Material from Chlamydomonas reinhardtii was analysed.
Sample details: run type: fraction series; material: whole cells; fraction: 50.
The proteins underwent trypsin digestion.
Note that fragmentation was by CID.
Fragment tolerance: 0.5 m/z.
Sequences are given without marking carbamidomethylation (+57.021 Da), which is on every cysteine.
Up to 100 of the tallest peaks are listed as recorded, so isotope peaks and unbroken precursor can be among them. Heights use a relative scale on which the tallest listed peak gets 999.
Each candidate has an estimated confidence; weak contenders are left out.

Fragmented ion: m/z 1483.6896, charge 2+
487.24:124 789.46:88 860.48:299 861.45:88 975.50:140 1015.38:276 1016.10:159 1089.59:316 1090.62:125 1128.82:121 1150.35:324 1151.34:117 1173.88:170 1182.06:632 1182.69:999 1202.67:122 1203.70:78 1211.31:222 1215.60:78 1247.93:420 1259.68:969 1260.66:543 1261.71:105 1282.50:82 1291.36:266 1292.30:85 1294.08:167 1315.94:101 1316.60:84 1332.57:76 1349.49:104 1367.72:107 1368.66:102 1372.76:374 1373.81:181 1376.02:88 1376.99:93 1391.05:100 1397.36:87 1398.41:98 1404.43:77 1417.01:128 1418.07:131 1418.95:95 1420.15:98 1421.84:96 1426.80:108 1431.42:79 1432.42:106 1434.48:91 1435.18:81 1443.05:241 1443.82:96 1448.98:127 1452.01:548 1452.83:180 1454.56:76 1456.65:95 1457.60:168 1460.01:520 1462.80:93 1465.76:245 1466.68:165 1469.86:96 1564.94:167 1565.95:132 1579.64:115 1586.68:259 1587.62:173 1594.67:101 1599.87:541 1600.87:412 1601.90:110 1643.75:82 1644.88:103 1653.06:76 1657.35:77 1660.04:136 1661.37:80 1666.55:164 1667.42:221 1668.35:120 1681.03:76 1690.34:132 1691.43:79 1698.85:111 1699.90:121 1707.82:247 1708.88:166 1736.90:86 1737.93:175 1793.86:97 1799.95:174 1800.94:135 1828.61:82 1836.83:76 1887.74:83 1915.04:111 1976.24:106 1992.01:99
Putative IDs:
  SGAAVSMPGM(ox)M(ox)DTVLNLGLNDACAAGLAAR, fair, 75%
  SGAAVSM(ox)PGMM(ox)DTVLNLGLNDACAAGLAAR, speculative, 15%
  SGAAVSM(ox)PGM(ox)MDTVLNLGLNDACAAGLAAR, speculative, 10%
Observed mass: 2965.365 Da
Interpreted peaks (top candidate):
| m/z | ion |
|---|---|
| 487.24 | y5 |
| 789.46 | y8 |
| 860.48 | y9 |
| 861.45 | y9 13C |
| 975.50 | y10 |
| 1089.59 | y11 |
| 1090.62 | y11 13C |
| 1182.06 | y23++ |
| 1202.67 | y12 |
| 1203.70 | y12 13C |
| 1247.93 | y24++ |
| 1259.68 | y13 |
| 1260.66 | y13 13C |
| 1291.36 | y25++ |
| 1349.49 | b14-H2O |
| 1372.76 | y14 |
| 1373.81 | y14 13C |
| 1431.42 | y29-H2O++ |
| 1594.67 | b16 |
| 1599.87 | y16 |
| 1600.87 | y16 13C |
| 1681.03 | y17-H2O |
| 1698.85 | y17 |
| 1699.90 | y17 13C |
| 1707.82 | b17 |
| 1708.88 | b17 13C |
| 1799.95 | y18 |
| 1800.94 | y18 13C |
| 1915.04 | y19 |
| 1992.01 | b20 |